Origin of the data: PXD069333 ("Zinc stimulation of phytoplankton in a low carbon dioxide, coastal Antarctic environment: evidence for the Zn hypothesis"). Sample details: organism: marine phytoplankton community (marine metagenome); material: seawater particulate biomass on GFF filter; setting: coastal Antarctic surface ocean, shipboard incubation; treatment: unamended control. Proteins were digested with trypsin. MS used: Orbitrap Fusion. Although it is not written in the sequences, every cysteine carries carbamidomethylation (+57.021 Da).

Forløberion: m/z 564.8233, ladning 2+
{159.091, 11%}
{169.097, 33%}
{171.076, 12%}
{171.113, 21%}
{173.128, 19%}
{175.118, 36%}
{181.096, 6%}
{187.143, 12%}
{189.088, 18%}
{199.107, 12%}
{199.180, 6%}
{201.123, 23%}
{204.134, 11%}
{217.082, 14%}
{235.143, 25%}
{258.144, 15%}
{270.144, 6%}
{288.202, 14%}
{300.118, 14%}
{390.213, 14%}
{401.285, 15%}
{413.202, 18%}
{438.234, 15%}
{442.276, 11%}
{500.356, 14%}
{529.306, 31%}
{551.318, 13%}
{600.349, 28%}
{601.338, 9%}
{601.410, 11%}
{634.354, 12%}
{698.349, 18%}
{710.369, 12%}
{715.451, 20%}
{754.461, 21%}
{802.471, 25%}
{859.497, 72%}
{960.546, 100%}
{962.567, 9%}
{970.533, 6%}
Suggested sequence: APTGSNTVLLR 99%
Precursor mass error: +1.9 ppm | Share of listed intensity explained: 57% | Cleavages seen: 9 of 10 | Residues whose order the peaks leave open: N6-T7
Peak identities:
175.12,y(1)
288.20,y(2)
401.29,y(3)
500.36,y(4)
715.45,y(6)
802.47,y(7)
859.50,y(8)
960.55,y(9)
529.31,y(10)++
169.10,b(2)
270.14,b(3)
171.11,int(PT-CO)
173.13,int(TV-CO)
181.10,int(PT-H2O)
199.11,int(PT)
201.12,int(TV)